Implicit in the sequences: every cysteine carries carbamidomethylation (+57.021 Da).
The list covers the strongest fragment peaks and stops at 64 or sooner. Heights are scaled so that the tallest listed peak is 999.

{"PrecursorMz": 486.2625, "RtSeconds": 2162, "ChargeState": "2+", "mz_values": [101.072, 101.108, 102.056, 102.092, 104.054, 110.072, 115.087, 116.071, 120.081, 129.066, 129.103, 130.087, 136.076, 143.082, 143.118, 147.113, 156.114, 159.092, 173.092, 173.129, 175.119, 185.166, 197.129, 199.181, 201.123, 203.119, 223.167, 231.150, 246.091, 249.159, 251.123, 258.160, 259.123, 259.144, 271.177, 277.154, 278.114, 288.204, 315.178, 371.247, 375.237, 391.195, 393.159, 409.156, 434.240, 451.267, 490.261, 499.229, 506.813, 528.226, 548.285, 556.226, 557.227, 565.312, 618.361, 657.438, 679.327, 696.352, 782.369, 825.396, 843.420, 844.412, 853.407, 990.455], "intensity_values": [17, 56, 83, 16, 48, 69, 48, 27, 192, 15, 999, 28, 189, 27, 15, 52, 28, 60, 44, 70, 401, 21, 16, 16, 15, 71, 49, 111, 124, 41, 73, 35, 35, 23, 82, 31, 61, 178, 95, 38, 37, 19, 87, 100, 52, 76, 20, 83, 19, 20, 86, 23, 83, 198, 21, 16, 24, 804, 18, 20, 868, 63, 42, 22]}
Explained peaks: 175.119 -> y1, 288.204 -> y2, 451.267 -> y3, 565.312 -> y4, 696.352 -> y5, 843.420 -> y6, 271.177 -> y2-NH3, 434.240 -> y3-NH3, 548.285 -> y4-NH3, 679.327 -> y5-NH3, 258.160 -> b2-H2O, 259.144 -> b2-NH3, 101.108 -> a1, 246.091 -> internal-MN, 249.159 -> internal-YL-CO, 277.154 -> internal-YL, 278.114 -> internal-NY, 393.159 -> internal-FMN, 409.156 -> internal-MNY, 556.226 -> internal-FMNY, 104.054 -> M immonium, 120.081 -> F immonium, 136.076 -> Y immonium
Ranked matches:
1) KFMNYLR - very strong, 99%
Modifications: none; Chemical formula: C45H70N12O10S; Calculated monoisotopic mass: 970.5059 Da; Precursor mass error: +4.7 ppm; Matched intensity: 59%; Cleavages seen: 6 of 6; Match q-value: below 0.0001; Source protein: Formate acetyltransferase (pflB, A0AAE6IX37); Position in protein: 574-580; Order not fixed by the main ion series: none

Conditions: The sample: material: cell pellet. The protein sample was treated with trypsin for digestion. Note that the instrument was Q Exactive.